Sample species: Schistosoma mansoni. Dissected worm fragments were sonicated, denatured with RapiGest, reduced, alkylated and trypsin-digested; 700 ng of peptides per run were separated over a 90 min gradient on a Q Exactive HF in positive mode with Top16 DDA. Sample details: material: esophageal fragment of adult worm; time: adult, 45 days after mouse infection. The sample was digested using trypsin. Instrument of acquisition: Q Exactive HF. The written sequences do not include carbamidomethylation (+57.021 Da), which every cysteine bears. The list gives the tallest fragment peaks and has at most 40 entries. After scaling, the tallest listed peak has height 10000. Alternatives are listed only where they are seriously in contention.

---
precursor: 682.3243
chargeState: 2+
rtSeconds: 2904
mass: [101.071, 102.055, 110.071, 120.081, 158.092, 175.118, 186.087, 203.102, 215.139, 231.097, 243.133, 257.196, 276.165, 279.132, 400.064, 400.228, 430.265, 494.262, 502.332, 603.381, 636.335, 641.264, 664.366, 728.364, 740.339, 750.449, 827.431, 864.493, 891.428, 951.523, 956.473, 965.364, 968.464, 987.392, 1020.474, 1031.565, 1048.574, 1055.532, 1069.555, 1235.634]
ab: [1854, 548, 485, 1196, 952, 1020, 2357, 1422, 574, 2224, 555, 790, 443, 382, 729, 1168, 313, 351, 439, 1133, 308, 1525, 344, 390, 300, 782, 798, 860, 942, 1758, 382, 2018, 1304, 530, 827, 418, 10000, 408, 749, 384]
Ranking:
1) TEIEYYAM[Oxidation]LSK [90%]
Theoretical neutral mass: 1362.6377 Da; Precursor mass error: -2.7 ppm; Intensity explained: 21%; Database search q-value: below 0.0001; From protein: Large ribosomal subunit protein eL30 (G4VQR9); Location: 64-74; Precursor neutral mass: 1362.634 Da; Stretches of unproven order: T1-E2, Y6-A7, M8-K11
Annotated peaks:
494.26 y4
728.36 y6
891.43 y7
1020.47 y8
231.10 b2
430.27 y4-CH4SO
664.37 y6-CH4SO
827.43 y7-CH4SO
956.47 y8-CH4SO
1069.56 y9-CH4SO
203.10 a2
102.06 immonium E
Probable co-eluting peptide: HSDPGFVTSFGSSTSSLSSR/3 at m/z 681.65, with y1 175.12, y6 636.34, b6 641.26, b7 740.34, y10 968.46